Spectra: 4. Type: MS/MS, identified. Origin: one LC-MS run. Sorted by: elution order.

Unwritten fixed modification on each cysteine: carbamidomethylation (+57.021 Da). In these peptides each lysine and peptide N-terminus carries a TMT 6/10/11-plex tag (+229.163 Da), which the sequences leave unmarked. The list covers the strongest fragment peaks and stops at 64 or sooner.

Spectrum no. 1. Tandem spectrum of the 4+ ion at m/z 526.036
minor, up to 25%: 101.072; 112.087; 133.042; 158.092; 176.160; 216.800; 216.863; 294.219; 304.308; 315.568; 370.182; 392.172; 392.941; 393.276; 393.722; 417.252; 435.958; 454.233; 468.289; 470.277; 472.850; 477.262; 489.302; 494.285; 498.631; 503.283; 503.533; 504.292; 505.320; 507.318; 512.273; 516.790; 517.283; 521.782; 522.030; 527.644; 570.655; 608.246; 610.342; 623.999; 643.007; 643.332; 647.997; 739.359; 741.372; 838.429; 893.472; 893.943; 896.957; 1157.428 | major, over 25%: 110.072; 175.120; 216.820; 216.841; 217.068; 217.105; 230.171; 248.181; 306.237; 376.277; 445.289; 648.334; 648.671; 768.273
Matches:
  KKPYECSECGR - 85%
Calculated monoisotopic mass: 2100.1065 Da; Intensity explained: 33%
Explained peaks:
- y1, 175.12
- y3, 392.17
- y5, 608.25
- y6, 768.27
- y9, 1157.43
- b1^2, 294.22
- b2^2, 472.85
- b2^3, 315.57
- b5^3, 445.29
- b6^3, 498.63
- b7^3, 527.64
- b8^3, 570.66
- b9^3, 624.00
- b10^3, 643.01
- y1-NH3, 158.09
- precursor-NH3^4, 521.78
- immonium R-NH3, 112.09
- immonium C(cam), 133.04
- tag ion, 230.17
- precursor-NH3^4 13C, 522.03

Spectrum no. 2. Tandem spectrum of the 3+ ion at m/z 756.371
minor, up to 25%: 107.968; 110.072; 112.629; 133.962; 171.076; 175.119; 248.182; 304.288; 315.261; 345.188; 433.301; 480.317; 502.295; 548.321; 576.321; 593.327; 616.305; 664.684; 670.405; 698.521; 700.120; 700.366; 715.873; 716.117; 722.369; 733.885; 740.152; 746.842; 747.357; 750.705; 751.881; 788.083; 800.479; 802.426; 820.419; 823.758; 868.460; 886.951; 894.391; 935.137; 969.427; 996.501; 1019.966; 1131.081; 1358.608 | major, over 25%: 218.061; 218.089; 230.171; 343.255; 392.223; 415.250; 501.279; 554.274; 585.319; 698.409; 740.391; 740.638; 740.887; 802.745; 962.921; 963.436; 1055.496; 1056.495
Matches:
  IHSGERPYECSECGK - 90%
Calculated monoisotopic mass: 2266.0876 Da; Intensity explained: 21%
Explained peaks:
- y2, 433.30
- y3, 593.33
- y4, 722.37
- y6, 969.43
- y9, 1358.61
- y13^2, 894.39
- y14^2, 962.92
- b1, 343.26
- b2, 480.32
- b8^2, 585.32
- b8-H2O^2, 576.32
- a1, 315.26
- precursor-NH3^3, 750.71
- immonium H, 110.07
- tag ion, 230.17

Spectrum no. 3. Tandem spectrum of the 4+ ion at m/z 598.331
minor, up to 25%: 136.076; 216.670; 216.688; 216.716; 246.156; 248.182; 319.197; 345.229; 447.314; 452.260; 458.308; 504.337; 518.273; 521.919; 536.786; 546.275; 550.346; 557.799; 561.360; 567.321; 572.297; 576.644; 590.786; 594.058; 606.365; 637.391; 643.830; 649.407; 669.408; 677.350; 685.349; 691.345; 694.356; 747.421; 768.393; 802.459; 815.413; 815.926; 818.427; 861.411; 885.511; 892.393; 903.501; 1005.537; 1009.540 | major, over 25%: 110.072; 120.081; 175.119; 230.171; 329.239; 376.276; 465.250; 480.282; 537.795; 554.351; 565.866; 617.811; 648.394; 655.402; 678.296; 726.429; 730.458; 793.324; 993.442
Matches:
  RIEGSGDQVDTLELSGGAK - 99%
Calculated monoisotopic mass: 2389.2855 Da; Intensity explained: 18%
Explained peaks:
- y1, 376.28
- y2, 447.31
- y3, 504.34
- y4, 561.36
- y5, 648.39
- b8^2, 536.79
- b10^2, 643.83
- b11^2, 694.36
- b13^2, 815.41
- b11-H2O^2, 685.35
- tag ion, 230.17

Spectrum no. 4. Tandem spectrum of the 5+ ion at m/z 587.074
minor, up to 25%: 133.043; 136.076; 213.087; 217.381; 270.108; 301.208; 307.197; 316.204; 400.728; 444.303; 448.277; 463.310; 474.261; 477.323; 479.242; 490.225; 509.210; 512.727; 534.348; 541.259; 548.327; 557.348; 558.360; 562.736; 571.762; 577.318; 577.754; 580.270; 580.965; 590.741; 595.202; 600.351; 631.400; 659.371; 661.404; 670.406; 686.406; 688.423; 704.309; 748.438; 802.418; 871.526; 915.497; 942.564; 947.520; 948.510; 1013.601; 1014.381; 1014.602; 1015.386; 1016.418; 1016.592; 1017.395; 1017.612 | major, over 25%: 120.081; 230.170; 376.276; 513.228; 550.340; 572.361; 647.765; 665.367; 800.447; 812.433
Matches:
  DM[+15.9949]HGDSEYNIM[+15.9949]FGPDICGPGTK - 90%
Calculated monoisotopic mass: 2930.3291 Da; Intensity explained: 36%
Explained peaks:
- y1, 376.28
- y2, 477.32
- y3, 534.35
- y4, 631.40
- y4^2, 316.20
- y5, 688.42
- b7^2, 509.21
- b8^2, 590.74
- b9^2, 647.77
- b10^2, 704.31
- y4-H2O^2, 307.20
- y5-H2O, 670.41
- internal-GPD, 270.11
- immonium F, 120.08
- immonium C(cam), 133.04
- immonium Y, 136.08
- tag ion, 230.17

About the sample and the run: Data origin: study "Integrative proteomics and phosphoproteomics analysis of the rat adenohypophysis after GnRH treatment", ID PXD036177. Sample: Rattus norvegicus. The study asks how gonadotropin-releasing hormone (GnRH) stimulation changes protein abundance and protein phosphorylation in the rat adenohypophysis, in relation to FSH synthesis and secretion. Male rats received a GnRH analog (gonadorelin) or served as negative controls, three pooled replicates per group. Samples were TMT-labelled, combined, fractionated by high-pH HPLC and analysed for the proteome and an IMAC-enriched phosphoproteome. Conditions of this sample: material: adenohypophysis; multiplexed conditions: negative control and GnRH (gonadorelin) treated. enzyme=trypsin. Acquisition: HCD on Q Exactive HF.